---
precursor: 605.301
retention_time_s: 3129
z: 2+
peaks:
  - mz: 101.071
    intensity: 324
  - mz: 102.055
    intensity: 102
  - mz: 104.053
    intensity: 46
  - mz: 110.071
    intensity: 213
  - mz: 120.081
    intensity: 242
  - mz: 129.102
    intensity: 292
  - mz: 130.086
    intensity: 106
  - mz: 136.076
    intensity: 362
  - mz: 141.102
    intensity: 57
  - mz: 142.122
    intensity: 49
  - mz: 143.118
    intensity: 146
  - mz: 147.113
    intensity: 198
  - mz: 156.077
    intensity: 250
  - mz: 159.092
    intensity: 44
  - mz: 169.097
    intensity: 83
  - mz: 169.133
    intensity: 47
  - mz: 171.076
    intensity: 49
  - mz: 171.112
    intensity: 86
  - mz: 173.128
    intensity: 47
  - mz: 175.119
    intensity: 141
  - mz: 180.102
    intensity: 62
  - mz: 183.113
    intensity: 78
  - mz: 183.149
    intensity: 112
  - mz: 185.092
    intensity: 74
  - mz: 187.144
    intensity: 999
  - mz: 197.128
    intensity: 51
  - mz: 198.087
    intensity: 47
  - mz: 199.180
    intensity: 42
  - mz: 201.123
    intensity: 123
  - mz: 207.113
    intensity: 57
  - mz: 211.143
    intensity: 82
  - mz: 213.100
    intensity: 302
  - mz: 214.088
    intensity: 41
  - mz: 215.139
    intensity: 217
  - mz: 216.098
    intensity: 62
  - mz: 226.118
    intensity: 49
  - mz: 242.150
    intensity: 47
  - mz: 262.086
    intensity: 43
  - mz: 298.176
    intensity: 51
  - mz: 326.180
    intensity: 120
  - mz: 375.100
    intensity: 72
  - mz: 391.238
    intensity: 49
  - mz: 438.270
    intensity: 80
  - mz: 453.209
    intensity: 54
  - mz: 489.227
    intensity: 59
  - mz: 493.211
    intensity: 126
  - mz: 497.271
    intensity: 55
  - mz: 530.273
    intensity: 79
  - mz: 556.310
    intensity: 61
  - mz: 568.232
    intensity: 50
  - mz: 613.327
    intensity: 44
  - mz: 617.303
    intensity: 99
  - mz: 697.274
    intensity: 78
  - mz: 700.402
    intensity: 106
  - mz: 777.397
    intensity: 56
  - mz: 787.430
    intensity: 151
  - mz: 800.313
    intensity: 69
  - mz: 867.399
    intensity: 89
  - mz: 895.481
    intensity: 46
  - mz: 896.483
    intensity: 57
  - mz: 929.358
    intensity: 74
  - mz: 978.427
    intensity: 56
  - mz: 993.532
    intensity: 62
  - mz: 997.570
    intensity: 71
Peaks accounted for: y1 (156.077), y2 (213.100), y3 (326.180), y5 (530.273), y6 (617.303), y8 (867.399), b2 (215.139), y9-NH3 (978.427), y9-H2O++ (489.227), b2-H2O (197.128), a2 (187.144), int(IG-CO) (143.118), int(IG) (171.112), int(QS-H2O) (198.087), int(QS) (216.098), int(LQ) (242.150), Q immonium (101.071), H immonium (110.071), F immonium (120.081), Y immonium (136.076)
What it could be:
1. TLQSYSGFIGH (confident)
PTMs: none
Theoretical neutral mass: 1208.5826 Da
Intensity explained: 53%
Backbone bonds with an ion: 7 of 10
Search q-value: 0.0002
Protein match: Zinc finger protein ZIPIC (ZIPIC, Q9VAB8)
Position in protein: 292-302

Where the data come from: Species: Drosophila melanogaster. Proteolysis: trypsin. Instrument: Q Exactive; fragmentation: HCD.